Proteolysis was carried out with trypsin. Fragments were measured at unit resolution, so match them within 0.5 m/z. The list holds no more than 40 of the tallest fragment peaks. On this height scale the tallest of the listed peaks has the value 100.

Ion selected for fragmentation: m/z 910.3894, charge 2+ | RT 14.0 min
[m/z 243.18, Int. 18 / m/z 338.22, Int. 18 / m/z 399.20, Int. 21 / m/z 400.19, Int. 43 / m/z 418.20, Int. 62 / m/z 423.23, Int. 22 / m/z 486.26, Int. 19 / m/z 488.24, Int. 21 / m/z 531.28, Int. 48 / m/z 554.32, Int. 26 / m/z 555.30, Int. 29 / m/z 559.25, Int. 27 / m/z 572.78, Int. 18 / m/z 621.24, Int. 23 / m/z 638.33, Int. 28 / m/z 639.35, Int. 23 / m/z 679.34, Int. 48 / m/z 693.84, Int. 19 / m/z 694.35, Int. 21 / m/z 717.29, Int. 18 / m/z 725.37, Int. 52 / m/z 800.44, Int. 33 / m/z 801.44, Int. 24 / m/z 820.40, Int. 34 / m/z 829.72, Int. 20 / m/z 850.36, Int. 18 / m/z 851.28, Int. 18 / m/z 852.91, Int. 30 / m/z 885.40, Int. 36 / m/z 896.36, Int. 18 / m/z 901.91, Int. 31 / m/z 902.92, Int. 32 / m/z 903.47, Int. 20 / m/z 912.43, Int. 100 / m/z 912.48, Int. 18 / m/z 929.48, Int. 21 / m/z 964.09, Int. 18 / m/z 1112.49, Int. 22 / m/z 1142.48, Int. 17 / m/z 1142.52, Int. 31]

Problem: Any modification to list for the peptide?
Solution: Yes. Reportable: carbamidomethylation on C9.

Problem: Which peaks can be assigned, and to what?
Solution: 338.22 = y(2), 400.19 = b(4)-H2O, 418.20 = b(4), 531.28 = b(5), 621.24 = y(4)-NH3, 638.33 = y(4), 725.37 = y(5), 852.91 = y(13)++, 885.40 = y(6), 1142.52 = y(8)

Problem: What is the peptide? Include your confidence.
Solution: DSNTLFQEC(cam)SHYYR
Assignment confidence: 99%